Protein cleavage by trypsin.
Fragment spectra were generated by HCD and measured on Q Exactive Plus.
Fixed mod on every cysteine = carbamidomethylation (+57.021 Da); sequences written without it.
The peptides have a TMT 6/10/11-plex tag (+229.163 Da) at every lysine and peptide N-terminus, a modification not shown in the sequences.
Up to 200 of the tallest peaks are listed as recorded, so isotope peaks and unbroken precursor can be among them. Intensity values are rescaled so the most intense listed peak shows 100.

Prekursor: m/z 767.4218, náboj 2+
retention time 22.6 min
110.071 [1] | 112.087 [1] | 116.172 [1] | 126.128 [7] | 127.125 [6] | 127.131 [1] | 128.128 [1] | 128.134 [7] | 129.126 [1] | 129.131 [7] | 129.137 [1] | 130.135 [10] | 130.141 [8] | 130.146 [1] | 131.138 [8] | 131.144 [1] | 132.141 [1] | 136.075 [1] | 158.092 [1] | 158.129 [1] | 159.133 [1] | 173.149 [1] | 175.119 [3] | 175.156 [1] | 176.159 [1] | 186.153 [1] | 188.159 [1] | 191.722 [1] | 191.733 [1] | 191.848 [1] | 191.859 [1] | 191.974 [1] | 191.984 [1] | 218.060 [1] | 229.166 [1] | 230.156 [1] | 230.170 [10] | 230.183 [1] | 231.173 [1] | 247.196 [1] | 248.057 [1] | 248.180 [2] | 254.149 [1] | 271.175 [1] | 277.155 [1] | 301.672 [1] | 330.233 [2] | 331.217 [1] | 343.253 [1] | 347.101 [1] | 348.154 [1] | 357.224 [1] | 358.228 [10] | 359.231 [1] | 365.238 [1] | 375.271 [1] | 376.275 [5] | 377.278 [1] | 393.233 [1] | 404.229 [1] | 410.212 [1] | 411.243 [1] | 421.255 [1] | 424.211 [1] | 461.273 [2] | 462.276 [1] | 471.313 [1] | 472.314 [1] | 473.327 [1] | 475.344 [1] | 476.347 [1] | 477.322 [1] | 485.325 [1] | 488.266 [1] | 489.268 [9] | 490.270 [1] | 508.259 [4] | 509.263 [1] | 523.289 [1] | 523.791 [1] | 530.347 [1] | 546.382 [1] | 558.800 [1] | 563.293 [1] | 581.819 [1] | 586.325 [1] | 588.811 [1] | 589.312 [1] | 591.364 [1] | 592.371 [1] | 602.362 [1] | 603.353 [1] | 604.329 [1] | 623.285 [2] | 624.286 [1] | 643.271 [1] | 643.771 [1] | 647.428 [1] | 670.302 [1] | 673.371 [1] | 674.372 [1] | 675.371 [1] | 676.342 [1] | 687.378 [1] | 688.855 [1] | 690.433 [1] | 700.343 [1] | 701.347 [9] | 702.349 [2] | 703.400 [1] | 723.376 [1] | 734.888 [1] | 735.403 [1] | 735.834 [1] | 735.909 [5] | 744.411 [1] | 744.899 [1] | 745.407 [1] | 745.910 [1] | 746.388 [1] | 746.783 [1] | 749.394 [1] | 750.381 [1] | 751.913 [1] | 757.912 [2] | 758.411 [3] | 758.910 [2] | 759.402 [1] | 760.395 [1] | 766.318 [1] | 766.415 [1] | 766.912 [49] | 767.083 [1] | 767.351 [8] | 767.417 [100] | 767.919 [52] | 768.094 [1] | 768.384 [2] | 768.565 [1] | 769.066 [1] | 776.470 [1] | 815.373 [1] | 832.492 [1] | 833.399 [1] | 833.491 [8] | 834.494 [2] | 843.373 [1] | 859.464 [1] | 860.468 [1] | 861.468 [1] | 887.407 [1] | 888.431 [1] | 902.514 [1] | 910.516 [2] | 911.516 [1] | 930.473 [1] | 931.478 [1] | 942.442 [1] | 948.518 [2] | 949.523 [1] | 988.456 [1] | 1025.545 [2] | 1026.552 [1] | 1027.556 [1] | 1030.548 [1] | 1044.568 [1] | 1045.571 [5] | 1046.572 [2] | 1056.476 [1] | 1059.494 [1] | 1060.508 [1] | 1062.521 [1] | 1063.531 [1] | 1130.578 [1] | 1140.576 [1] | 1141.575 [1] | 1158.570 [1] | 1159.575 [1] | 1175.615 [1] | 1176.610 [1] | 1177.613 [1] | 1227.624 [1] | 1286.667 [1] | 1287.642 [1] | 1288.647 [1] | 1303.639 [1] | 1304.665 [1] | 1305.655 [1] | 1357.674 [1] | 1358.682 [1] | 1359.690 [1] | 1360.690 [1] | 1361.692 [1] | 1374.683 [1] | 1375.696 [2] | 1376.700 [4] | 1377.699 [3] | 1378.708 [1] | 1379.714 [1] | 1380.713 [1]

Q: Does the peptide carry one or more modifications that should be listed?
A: None to report.

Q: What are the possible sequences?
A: QMPDGETAVK (confidence 0.99)

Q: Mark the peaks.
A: reporter ion 126.128 | reporter ion 127.125 | reporter ion 127.131 | reporter ion 128.128 | reporter ion 128.134 | reporter ion 129.126 | reporter ion 129.131 | reporter ion 129.137 | reporter ion 130.135 | reporter ion 130.141 | reporter ion 130.146 | reporter ion 131.138 | reporter ion 131.144 | reporter ion iso1 132.141 | tag ion 230.170 | tag ion iso1 231.173 | a1 330.233 | b1 358.228 | b1 iso1 359.231 | y1 376.275 | y1 iso1 377.278 | a2 461.273 | a2 iso1 462.276 | y2 475.344 | y2 iso1 476.347 | b2 489.268 | b2 iso1 490.270 | y8++ 523.289 | y8++ iso1 523.791 | y3 546.382 | b3 586.325 | y9++ 588.811 | y9++ iso1 589.312 | y4 647.428 | b4 701.347 | b4 iso1 702.349 | precursor-H2O++ 758.411 | precursor-H2O++ iso1 758.910 | precursor++ 767.417 | precursor++ iso1 767.919 | y5 776.470 | y6 833.491 | y6 iso1 834.494 | b6 887.407 | y7 948.518 | y7 iso1 949.523 | b7 988.456 | y8-H2O 1027.556 | y8 1045.571 | y8 iso1 1046.572 | b8 1059.494 | b9 1158.570 | b9 iso1 1159.575 | y9 1176.610 | y9 iso1 1177.613